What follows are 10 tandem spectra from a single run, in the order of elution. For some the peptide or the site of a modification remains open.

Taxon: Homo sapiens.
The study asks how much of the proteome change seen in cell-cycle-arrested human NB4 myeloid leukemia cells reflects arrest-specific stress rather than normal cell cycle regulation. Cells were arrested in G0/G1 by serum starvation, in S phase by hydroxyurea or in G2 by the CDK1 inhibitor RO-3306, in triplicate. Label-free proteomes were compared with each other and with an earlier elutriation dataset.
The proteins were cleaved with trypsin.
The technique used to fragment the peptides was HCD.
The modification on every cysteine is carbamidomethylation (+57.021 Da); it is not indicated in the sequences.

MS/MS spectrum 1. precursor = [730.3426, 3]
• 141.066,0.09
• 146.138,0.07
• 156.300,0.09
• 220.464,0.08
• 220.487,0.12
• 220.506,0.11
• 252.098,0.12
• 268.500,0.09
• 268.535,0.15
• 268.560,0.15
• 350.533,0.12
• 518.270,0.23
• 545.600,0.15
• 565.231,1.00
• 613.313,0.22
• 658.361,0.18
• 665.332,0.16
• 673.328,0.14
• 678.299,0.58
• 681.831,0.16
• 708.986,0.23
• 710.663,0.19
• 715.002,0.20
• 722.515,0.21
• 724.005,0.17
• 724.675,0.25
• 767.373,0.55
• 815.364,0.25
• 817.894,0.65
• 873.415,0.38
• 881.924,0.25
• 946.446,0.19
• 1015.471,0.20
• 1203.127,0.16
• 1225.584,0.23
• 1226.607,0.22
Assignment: (+42.01)-QQQQTGNHPITVHCSAGAGR
Match probability: 90%
Elemental formula: C88H141N33O31S
From protein: Receptor-type tyrosine-protein phosphatase epsilon (PTPRE, P23469)
Observed mass: 2188.006 Da
Peak assignments: 518.270 [y6], 613.313 [y12^2+], 673.328 [y13-NH3^2+], 678.299 [y7], 681.831 [y13^2+], 724.675 [precursor-NH3^3+], 767.373 [y15^2+], 815.364 [y8], 817.894 [y16^2+], 873.415 [y17-NH3^2+], 881.924 [y17^2+], 1015.471 [y10]

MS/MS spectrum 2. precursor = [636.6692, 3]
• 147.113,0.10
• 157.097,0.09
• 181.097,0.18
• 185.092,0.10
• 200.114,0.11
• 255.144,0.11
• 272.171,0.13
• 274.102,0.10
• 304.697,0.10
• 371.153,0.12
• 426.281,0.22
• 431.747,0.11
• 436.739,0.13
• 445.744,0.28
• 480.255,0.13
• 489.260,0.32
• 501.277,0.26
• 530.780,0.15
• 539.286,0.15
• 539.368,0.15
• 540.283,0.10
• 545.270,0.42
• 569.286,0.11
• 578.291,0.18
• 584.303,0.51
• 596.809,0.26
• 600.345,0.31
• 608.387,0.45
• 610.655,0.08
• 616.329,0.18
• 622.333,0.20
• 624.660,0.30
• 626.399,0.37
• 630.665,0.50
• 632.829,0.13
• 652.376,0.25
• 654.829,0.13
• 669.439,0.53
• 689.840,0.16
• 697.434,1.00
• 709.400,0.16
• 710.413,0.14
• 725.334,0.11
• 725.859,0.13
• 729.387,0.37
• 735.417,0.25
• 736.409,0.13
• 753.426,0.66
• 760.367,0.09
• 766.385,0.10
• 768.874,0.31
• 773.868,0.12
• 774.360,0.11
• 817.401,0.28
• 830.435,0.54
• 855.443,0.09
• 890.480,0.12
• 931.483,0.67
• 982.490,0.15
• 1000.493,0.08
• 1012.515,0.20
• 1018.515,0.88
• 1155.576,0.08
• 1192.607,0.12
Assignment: (+43.01)-RPELLTHSTTEVTQPR
Match probability: 99%
Elemental formula: C80H134N26O28
From protein: General transcription factor II-I (GTF2I, P78347)
Observed mass: 1906.986 Da
Peak assignments: 200.114 [b1], 255.144 [y2-NH3], 272.171 [y2], 436.739 [b7-H2O^2+], 445.744 [b7^2+], 480.255 [b8-H2O^2+], 489.260 [b8^2+], 501.277 [y4], 530.780 [b9-H2O^2+], 569.286 [y10-H2O^2+], 578.291 [y10^2+], 600.345 [y5], 630.665 [precursor-H2O^3+], 652.376 [b5], 654.829 [b11^2+], 729.387 [y6], 735.417 [b6-H2O], 753.426 [b6], 830.435 [y7], 890.480 [b7], 931.483 [y8], 1018.515 [y9], 1155.576 [y10]

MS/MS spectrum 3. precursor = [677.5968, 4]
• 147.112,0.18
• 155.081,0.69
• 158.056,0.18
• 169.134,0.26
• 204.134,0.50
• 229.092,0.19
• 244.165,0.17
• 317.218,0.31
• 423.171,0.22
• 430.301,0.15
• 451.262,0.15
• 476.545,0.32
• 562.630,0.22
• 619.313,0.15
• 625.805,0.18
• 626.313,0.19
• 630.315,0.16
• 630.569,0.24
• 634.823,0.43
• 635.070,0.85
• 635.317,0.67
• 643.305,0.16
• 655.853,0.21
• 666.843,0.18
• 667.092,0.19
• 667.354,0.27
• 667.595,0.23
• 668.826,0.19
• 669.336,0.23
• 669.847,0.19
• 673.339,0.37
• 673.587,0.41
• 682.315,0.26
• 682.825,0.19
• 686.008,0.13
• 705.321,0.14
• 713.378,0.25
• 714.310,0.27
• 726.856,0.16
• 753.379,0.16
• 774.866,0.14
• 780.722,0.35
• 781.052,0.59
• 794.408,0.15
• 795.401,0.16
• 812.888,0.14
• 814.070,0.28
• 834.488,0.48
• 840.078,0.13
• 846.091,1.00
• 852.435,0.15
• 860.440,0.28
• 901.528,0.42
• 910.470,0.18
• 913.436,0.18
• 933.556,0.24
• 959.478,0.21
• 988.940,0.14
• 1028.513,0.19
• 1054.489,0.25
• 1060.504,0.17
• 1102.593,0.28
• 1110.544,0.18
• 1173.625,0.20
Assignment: (+43.01)-KPVGEVHSQFSTGHANSPCTIIIGK
Match probability: 99%
Elemental formula: C117H187N35O37S
From protein: Proliferation marker protein Ki-67 (MKI67, P46013)
Observed mass: 2706.358 Da
Peak assignments: 147.112 [y1], 204.134 [y2], 317.218 [y3], 430.301 [y4], 451.262 [y8^2+], 634.823 [y24^4+], 635.070 [y24^4+ iso1], 635.317 [y24^4+ iso2], 655.853 [y12^2+], 673.339 [precursor-NH3^4+], 673.587 [precursor-NH3^4+ iso1], 780.722 [y22^3+], 781.052 [y22^3+ iso1], 846.091 [y24^3+], 901.528 [y8], 959.478 [y18^2+], 1102.593 [y10], 1173.625 [y11]

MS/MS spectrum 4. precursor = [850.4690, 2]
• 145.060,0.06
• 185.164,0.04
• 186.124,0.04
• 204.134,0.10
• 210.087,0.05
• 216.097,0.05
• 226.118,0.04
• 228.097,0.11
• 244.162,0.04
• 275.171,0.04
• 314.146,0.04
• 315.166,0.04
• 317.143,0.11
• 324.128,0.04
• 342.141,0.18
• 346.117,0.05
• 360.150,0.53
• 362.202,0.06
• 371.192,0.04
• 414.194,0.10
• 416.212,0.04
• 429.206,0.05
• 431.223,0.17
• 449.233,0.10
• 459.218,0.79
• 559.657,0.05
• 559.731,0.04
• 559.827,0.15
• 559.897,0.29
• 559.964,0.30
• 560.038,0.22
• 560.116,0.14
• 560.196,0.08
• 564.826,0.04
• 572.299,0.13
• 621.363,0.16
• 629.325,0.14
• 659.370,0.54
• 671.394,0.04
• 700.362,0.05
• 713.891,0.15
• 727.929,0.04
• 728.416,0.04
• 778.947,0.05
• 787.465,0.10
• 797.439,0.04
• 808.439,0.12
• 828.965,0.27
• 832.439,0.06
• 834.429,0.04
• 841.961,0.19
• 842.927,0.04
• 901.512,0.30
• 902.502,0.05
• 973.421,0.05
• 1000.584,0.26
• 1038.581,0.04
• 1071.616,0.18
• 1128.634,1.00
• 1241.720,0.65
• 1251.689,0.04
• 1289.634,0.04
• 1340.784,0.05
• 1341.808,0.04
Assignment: (+43.01)-TTNVLGAVNKPLSSAGK
Match probability: 99%
Elemental formula: C72H126N22O25
From protein: Sister chromatid cohesion protein PDS5 homolog B (PDS5B, Q9NTI5)
Observed mass: 1698.923 Da
Peak assignments: 145.060 [b1], 186.124 [y2-H2O], 204.134 [y2], 216.097 [internal-TN], 228.097 [b2-H2O], 275.171 [y3], 315.166 [internal-TNV], 342.141 [b3-H2O], 360.150 [b3], 362.202 [y4], 431.223 [y5-H2O], 449.233 [y5], 459.218 [b4], 564.826 [y12^2+], 572.299 [b5], 621.363 [y13^2+], 629.325 [b6], 659.370 [y7], 700.362 [b7], 787.465 [y8], 841.961 [precursor-NH3^2+], 901.512 [y9], 1000.584 [y10], 1071.616 [y11], 1128.634 [y12], 1241.720 [y13], 1251.689 [b12], 1340.784 [y14]

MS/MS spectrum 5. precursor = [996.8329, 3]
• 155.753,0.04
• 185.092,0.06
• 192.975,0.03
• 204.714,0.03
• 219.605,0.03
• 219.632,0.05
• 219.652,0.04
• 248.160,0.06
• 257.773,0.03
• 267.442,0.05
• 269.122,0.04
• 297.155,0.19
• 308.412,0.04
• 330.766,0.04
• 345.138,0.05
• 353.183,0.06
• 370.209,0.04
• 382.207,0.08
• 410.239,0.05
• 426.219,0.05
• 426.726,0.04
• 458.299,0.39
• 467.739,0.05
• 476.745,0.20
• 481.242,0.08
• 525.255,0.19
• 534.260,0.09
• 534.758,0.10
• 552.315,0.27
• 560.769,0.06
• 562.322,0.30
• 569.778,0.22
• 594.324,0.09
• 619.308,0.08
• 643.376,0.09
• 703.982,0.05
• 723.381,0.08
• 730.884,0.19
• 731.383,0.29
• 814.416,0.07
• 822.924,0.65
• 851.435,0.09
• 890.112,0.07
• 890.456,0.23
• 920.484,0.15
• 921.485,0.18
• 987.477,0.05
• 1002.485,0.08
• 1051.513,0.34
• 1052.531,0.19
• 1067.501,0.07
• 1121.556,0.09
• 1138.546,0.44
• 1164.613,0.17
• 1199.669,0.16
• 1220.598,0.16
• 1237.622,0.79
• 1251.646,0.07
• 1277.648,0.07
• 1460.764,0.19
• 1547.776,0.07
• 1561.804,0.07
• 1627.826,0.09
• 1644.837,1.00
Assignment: (+43.01)-M(+15.99)GQLGLGNQTDAVPSPAQIMYNGQPITK
Match probability: 90%
Elemental formula: C127H206N36O43S2
From protein: Protein RCC2 (RCC2, Q9P258)
Observed mass: 2987.477 Da
Peak assignments: 248.160 [y2], 297.155 [internal-PAQ], 345.138 [internal-QTD], 353.183 [internal-PSPA], 370.209 [y7-H2O^2+], 410.239 [internal-PAQI], 458.299 [y4], 481.242 [internal-PSPAQ], 594.324 [internal-PSPAQI], 643.376 [y6], 730.884 [y13^2+], 731.383 [y13^2+ iso1], 814.416 [y15-NH3^2+], 822.924 [y15^2+], 920.484 [y8], 1051.513 [y9], 1164.613 [y10], 1460.764 [y13], 1547.776 [y14], 1627.826 [y15-NH3], 1644.837 [y15]

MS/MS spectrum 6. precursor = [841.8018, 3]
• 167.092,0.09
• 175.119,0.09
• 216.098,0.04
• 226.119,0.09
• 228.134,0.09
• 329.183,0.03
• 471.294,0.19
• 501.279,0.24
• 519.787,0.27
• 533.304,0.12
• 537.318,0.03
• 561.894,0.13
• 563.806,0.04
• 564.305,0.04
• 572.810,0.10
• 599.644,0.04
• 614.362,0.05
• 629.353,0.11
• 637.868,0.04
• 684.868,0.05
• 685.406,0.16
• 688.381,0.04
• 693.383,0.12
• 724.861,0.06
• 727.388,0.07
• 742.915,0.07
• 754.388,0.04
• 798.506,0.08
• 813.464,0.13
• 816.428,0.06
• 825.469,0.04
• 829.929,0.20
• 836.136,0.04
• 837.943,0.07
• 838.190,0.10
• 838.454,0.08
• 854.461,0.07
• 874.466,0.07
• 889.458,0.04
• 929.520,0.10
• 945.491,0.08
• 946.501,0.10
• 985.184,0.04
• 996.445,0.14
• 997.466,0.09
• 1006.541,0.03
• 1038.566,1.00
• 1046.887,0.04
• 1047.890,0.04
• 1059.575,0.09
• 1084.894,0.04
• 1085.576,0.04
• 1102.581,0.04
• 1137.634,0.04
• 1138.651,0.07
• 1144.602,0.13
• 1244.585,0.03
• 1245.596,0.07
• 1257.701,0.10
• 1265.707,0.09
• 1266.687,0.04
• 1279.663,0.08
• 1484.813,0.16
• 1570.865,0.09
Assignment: PGHVSPLQLTNIQVPQQALPTQR with an M+1 precursor
Match probability: 90%
Elemental formula: C111H184N34O33
From protein: MHC class II regulatory factor RFX1 (RFX1, P22670)
Observed mass: 2522.384 Da (M+1 peak)
Peak assignments: 175.119 [y1], 216.098 [internal-TN], 226.119 [internal-PQ], 228.134 [internal-NI], 329.183 [internal-LTN], 501.279 [y4], 519.787 [y9^2+], 563.806 [b11-H2O^2+], 564.305 [b11-NH3^2+], 572.810 [b11^2+], 614.362 [y5], 629.353 [b12^2+], 684.868 [b13-NH3^2+], 685.406 [y6], 688.381 [b7], 693.383 [b13^2+], 742.915 [b14^2+], 813.464 [y7], 816.428 [b8], 929.520 [b9], 946.501 [b18-NH3^2+], 1038.566 [y9], 1137.634 [y10], 1144.602 [b11], 1257.701 [b12], 1265.707 [y11], 1484.813 [b14]

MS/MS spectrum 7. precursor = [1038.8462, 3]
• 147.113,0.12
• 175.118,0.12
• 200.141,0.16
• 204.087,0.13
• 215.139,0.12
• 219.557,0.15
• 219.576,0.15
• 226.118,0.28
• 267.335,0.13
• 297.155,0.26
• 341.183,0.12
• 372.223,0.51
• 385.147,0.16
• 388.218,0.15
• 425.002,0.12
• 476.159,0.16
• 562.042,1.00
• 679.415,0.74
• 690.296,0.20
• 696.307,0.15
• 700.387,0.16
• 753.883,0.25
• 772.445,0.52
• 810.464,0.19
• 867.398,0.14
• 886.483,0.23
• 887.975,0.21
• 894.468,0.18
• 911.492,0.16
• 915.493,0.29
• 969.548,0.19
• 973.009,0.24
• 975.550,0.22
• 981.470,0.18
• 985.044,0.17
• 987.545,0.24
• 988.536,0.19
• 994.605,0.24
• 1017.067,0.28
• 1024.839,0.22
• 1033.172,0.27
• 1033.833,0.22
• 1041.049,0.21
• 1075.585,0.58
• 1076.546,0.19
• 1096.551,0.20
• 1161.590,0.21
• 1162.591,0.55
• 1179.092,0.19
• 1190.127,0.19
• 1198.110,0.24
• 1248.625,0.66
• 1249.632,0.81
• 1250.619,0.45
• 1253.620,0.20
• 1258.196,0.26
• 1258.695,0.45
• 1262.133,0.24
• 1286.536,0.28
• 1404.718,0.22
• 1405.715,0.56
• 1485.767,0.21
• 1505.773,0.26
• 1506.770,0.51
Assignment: (+43.01)-QFCLQNAQHDPLLTGVSSSTNPFRPQK with an M+1 precursor
Match probability: 35%
Close rivals: (+43.01)-QFCLQN(+0.98)AQHDPLLTGVSSSTNPFRPQK, 20%; (+43.01)-QFCLQNAQ(+0.98)HDPLLTGVSSSTNPFRPQK, 15%; (+43.01)-QFCLQNAQHDPLLTGVSSSTN(+0.98)PFRPQK, 15%
Observed mass: 3113.517 Da (M+1 peak)
Peak assignments, taking the likeliest candidate: 147.113 [y1], 372.223 [y3], 772.445 [y6], 886.483 [y7], 987.545 [y8], 1041.049 [y19^2+], 1096.551 [y20-NH3^2+], 1161.590 [y10], 1162.591 [y10 iso1], 1248.625 [y11], 1249.632 [y11 iso1], 1404.718 [y13], 1405.715 [y13 iso1], 1505.773 [y14], 1506.770 [y14 iso1]

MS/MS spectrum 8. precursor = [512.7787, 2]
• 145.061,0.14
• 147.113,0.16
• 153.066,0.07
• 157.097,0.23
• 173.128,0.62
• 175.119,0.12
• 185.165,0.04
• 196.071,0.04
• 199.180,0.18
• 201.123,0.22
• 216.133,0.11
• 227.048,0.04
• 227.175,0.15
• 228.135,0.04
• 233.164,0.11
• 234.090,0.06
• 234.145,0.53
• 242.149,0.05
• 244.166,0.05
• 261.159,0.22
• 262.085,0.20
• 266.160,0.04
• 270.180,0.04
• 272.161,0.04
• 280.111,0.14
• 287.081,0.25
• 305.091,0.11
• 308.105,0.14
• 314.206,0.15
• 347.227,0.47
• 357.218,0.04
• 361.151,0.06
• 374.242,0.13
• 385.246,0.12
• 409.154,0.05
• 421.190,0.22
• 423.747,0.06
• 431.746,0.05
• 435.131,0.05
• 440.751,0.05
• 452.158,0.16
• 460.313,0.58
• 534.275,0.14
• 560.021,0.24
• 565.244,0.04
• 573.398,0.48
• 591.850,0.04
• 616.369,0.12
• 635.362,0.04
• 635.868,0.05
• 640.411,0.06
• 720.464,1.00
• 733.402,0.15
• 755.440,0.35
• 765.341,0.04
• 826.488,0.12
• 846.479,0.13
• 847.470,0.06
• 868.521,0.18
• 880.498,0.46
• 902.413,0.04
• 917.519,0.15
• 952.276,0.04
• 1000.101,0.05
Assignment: (+43.01)-TCFIILSK
Match probability: 99%
Elemental formula: C46H77N11O13S
From protein: Exportin-T (XPOT, O43592)
Observed mass: 1023.543 Da
Peak assignments: 145.061 [b1], 147.113 [y1], 173.128 [internal-LS-CO], 199.180 [internal-II-CO], 201.123 [internal-LS], 216.133 [y2-H2O], 227.175 [internal-II], 233.164 [internal-FI-CO], 234.145 [y2], 261.159 [internal-FI], 280.111 [internal-CF-CO], 287.081 [b2-H2O], 305.091 [b2], 308.105 [internal-CF], 314.206 [internal-ILS], 347.227 [y3], 374.242 [internal-FII], 421.190 [internal-CFI], 431.746 [y7-H2O^2+], 440.751 [y7^2+], 452.158 [b3], 460.313 [y4], 534.275 [internal-CFII], 565.244 [b4], 573.398 [y5], 720.464 [y6], 880.498 [y7]

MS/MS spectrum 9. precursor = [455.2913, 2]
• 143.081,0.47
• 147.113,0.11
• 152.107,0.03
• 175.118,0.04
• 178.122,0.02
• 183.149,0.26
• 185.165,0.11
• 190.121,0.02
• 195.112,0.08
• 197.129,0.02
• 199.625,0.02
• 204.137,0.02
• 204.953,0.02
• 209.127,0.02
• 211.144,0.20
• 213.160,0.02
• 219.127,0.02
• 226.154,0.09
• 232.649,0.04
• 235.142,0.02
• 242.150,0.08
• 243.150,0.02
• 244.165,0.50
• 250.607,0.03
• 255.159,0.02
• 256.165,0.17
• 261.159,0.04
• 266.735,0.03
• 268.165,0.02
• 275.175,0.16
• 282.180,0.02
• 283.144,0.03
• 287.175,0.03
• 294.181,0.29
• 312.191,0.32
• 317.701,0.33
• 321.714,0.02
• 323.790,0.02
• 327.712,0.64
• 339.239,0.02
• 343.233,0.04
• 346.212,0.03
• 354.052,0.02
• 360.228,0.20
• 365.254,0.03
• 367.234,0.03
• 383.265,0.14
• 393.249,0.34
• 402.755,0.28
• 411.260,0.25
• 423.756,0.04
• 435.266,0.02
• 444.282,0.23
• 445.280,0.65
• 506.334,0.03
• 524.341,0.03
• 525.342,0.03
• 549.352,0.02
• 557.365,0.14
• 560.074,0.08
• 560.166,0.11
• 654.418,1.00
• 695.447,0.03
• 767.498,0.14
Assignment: (+43.01)-VLPITVPK
Match probability: 99%
Elemental formula: C43H76N10O11
From protein: Targeting protein for Xklp2 (TPX2, Q9ULW0)
Observed mass: 908.568 Da
Peak assignments: 143.081 [b1], 147.113 [y1], 183.149 [internal-LP-CO], 197.129 [internal-VP], 211.144 [internal-LP], 226.154 [y2-H2O], 244.165 [y2], 256.165 [b2], 294.181 [internal-PIT-H2O], 312.191 [internal-PIT], 327.712 [y6^2+], 343.233 [y3], 411.260 [internal-PITV], 444.282 [y4], 557.365 [y5], 654.418 [y6], 767.498 [y7]

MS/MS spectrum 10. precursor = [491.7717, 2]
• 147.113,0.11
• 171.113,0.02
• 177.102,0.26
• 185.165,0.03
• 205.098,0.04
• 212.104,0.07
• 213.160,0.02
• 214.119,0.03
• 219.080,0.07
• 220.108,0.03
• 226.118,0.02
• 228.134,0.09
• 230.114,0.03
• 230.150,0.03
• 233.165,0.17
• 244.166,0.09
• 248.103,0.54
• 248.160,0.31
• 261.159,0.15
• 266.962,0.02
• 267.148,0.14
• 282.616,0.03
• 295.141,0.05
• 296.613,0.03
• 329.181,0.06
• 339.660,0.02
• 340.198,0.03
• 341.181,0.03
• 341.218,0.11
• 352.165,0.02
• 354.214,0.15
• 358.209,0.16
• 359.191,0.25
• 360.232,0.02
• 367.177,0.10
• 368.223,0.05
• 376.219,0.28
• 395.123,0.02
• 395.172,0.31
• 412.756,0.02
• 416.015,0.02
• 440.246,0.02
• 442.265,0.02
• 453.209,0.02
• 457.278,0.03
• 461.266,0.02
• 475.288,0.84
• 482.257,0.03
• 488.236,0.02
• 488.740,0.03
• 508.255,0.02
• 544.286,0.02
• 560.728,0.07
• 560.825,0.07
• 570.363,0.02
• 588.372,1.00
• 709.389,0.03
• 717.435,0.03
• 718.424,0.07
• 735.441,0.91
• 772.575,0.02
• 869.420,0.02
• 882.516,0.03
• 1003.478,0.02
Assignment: (+43.01)-GFFLVQTK
Match probability: 99%
Elemental formula: C47H71N11O12
From protein: Protein XRP2 (RP2, O75695)
Observed mass: 981.529 Da
Peak assignments: 147.113 [y1], 185.165 [internal-LV-CO], 212.104 [internal-QT-H2O], 213.160 [internal-LV], 220.108 [a2], 228.134 [internal-VQ], 230.114 [internal-QT], 230.150 [y2-H2O], 233.165 [internal-FL-CO], 248.103 [b2], 248.160 [y2], 261.159 [internal-FL], 329.181 [internal-VQT], 341.218 [internal-LVQ], 358.209 [y3-H2O], 359.191 [y3-NH3], 367.177 [a3], 368.223 [y6^2+], 376.219 [y3], 395.172 [b3], 442.265 [internal-LVQT], 457.278 [y4-H2O], 475.288 [y4], 508.255 [b4], 570.363 [y5-H2O], 588.372 [y5], 717.435 [y6-H2O], 735.441 [y6], 882.516 [y7]